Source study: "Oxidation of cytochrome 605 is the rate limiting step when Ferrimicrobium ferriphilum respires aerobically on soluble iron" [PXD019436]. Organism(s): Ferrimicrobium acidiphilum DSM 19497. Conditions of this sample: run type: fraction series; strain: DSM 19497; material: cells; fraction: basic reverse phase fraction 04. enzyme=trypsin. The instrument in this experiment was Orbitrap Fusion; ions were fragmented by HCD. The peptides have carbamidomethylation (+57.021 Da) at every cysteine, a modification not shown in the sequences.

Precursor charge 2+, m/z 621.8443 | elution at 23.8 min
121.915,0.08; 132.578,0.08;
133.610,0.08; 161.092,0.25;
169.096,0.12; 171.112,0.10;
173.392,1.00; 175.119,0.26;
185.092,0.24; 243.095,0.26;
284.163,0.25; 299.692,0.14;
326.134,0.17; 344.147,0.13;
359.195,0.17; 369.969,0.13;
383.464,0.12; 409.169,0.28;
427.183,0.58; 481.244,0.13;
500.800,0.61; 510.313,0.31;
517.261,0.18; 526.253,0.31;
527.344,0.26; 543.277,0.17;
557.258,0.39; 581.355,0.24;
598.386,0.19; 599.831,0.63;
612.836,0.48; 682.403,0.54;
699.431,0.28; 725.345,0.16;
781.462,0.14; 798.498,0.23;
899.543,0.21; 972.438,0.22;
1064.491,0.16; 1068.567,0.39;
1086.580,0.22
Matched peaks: 175.119 -> y_1; 527.344 -> y_4; 598.386 -> y_5; 299.692 -> y_5²⁺; 699.431 -> y_6; 798.498 -> y_7; 899.543 -> y_8; 500.800 -> y_9²⁺; 243.095 -> b_2; 344.147 -> b_3; 1068.567 -> b_10; 510.313 -> y_4-NH3; 581.355 -> y_5-NH3; 682.403 -> y_6-NH3; 781.462 -> y_7-NH3; 326.134 -> b_3-H2O; 427.183 -> b_4-H2O; 526.253 -> b_5-H2O; 612.836 -> precursor-H2O²⁺; 169.096 -> AP internal
Sequence: (ac)-AETTVTAPVRR [confident, 99%]
PTMs: acetylation on the N-terminus; Formula: C52H91N17O18; Mass error: +1.0 ppm; Matched intensity: 54%; Cleavages seen: 7 of 10; Protein's organism: Ferrimicrobium acidiphilum; Precursor neutral mass: 1241.674 Da